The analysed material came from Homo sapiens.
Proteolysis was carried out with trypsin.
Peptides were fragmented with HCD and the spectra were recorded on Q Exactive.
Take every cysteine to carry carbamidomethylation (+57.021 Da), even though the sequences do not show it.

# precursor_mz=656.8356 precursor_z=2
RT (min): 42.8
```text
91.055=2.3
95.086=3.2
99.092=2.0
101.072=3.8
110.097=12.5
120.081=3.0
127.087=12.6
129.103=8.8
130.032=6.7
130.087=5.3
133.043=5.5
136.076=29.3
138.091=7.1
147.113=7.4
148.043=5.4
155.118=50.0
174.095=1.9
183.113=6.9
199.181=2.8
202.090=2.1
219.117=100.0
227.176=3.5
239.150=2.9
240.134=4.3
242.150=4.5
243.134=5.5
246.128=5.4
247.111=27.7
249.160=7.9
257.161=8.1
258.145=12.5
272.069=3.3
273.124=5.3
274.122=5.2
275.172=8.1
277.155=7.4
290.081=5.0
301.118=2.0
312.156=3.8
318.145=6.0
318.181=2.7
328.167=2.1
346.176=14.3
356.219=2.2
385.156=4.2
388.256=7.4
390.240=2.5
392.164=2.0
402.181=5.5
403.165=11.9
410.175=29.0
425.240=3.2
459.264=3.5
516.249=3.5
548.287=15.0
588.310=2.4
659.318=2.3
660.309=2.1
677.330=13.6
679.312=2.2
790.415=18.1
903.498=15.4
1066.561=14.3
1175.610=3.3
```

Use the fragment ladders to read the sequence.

Precursor at m/z 656.8356 and 2+, hence neutral mass 1311.657 Da.

y ions: C-terminus first, starting mass water plus a proton (19.018):
y1 147.113: +128.095 = K
y2 275.172: +128.059 = Q
y3 388.256: +113.084 = L/I
y4 548.287: +160.031 = C(+57.02)
y5 677.330: +129.043 = E
y6 790.415: +113.085 = L/I
y7 903.498: +113.083 = L/I
y8 1066.561: +163.063 = Y
Mass difference, last y ion to MH+: 246.10 = a gap that may be M(+15.99) + V (this step gives no order)

b ladder, read from the N-terminal end, beginning with a proton (1.007):
b2 247.111: +246.104 = a gap that may be M(+15.99) + V (this step gives no order)
b3 410.175: +163.064 = Y

Reading, N- to C-terminus: [gap 246.104]YLLECLQK (unresolved stretches are given as masses). Read L as L or I.

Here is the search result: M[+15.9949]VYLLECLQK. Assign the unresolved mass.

- M[+15.9949]V: calculated 246.104, observed 246.104
The whole peptide comes to 1311.657 Da, against 1311.657 measured.

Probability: 99%
Ions assigned: 101.072: Q immonium, 129.103: y1-H2O, 130.087: y1-NH3, 133.043: C(cam) immonium, 136.076: Y immonium, 147.113: y1, 183.113: b2-CH4SO, 199.181: internal LL-CO, 219.117: a2, 227.176: internal LL, 242.150: internal LQ, 243.134: internal LE, 246.128: internal CL-CO, 247.111: b2, 249.160: internal YL-CO, 257.161: y2-H2O, 258.145: y2-NH3, 272.069: internal EC-H2O, 274.122: internal CL, 275.172: y2, 277.155: internal YL, 290.081: internal EC, 346.176: b3-CH4SO, 356.219: internal LLE, 385.156: internal LEC-H2O, 388.256: y3, 390.240: internal YLL, 392.164: b3-H2O, 402.181: internal CLQ, 403.165: internal LEC, 410.175: b3, 459.264: b4-CH4SO, 516.249: internal LLEC, 548.287: y4, 659.318: y5-H2O, 660.309: y5-NH3, 677.330: y5, 790.415: y6, 903.498: y7, 1066.561: y8